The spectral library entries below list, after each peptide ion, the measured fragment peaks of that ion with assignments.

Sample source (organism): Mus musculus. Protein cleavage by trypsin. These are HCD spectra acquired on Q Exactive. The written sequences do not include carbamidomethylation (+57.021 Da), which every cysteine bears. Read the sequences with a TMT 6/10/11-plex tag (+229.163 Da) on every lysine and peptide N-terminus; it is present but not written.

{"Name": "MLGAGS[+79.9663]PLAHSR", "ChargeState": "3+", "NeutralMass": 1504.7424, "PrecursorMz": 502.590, "x": [196.109,531.318,470.248,602.355,399.232,361.211,230.171,583.333,209.104,175.119,474.296,574.360,390.226,262.152,399.210,139.087,728.398,299.062,333.217,167.082,224.104,200.109,382.184,225.099,183.150,376.276,168.113,659.376,181.109,158.093,322.188,680.385,453.221,167.056,192.077,280.166,273.213,248.181,364.174,413.229,446.301,344.977,806.431,245.125,452.237,296.136,267.146,825.450,381.200,934.487,235.628,244.141,530.313,566.304,176.160,166.062,435.211,593.316,191.104,149.071,278.126,140.011,321.168,252.171,136.087,211.144,198.088,334.163,565.320,120.081,188.160,641.367,173.150,341.700,684.388,242.125,239.096,186.153,229.167,224.115,157.109,304.178,491.322,700.401,403.718,473.330,340.697,375.207,601.353,339.178,295.152,227.114,409.220,938.534,149.045,328.700,359.029,155.082,138.066,513.336], "intensity": [100.0,96.6,77.8,68.2,57.2,52.3,51.9,44.9,37.5,37.3,34.1,30.4,29.1,27.0,24.4,21.4,21.3,19.9,18.0,14.6,13.8,12.6,12.1,11.3,10.8,10.6,10.2,9.1,8.7,8.0,7.9,7.5,7.3,7.3,7.0,6.6,6.2,6.1,5.9,5.8,5.6,5.4,5.1,4.8,4.8,4.6,4.5,4.4,4.3,4.2,4.2,4.1,4.1,4.0,3.9,3.9,3.9,3.8,3.6,3.6,3.2,3.1,3.1,3.0,3.0,2.9,2.9,2.9,2.8,2.8,2.8,2.7,2.7,2.6,2.6,2.6,2.6,2.5,2.5,2.5,2.4,2.4,2.3,2.3,2.3,2.3,2.3,2.2,2.2,2.2,2.2,2.2,2.2,2.1,2.1,2.1,2.0,2.0,2.0,2.0], "assignment": ["","b3","y4","b4","","b1","intact tag","y5","int(AH)","y1","b2","a4","","y2","y3","","b6-H3PO4","","a1","","","y3++","y3-NH3","int(HS)","int(PL-CO)","","","b5","int(AH-CO)","y1-NH3","int(LAH)","y6","y4-NH3","","","","","","","","a2","","y8-H3PO4","y2-NH3","y4-H2O","int(AHS)","","b7-H3PO4","y3-H2O","y10-H3PO4","y4++","y2-H2O","","y5-NH3","","","","","y3-H2O++","","int(AHS-H2O)","","","","","int(PL)","","","y5-H2O","","","b5-H2O","","","","","","","","","y1-H2O","","","","y8-H3PO4++","","y6++","y7-H3PO4++","","","","y4-NH3++","int(LAHS)","b8-H3PO4","","","","","",""]}
Estimated confidence: 0.99